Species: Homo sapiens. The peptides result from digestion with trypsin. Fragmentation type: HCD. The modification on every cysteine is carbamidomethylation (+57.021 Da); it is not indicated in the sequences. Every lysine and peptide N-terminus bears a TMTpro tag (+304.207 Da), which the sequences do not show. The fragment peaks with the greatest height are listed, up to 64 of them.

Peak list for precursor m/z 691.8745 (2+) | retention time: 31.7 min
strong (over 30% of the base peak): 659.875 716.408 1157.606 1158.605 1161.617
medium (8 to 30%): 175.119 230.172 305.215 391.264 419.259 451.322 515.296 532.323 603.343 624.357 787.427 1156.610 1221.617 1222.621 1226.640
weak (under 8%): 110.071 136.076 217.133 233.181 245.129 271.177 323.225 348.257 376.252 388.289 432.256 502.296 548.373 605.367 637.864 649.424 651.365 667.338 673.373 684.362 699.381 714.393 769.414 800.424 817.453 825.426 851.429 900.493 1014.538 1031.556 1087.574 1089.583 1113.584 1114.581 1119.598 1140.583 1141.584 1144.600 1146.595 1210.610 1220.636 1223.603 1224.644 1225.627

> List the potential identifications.
NM[Oxidation]TPSPFLR
Estimated confidence: 99%
Other candidates: none close

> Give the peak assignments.
175.12 [y1], 271.18 [y2-NH3], 305.22 [whole tag], 391.26 [a1], 419.26 [b1], 502.30 [b2-CH4SO], 515.30 [y4-NH3], 532.32 [y4], 603.34 [b3-CH4SO], 659.88 [prec-CH4SO^2+], 667.34 [b3], 699.38 [y6-NH3], 716.41 [y6], 787.43 [b5-CH4SO], 800.42 [y7-NH3], 817.45 [y7], 851.43 [b5], 900.49 [y8-CH4SO]

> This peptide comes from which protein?
Small ribosomal subunit protein mS25 (MRPS25, P82663), residues 69 to 77.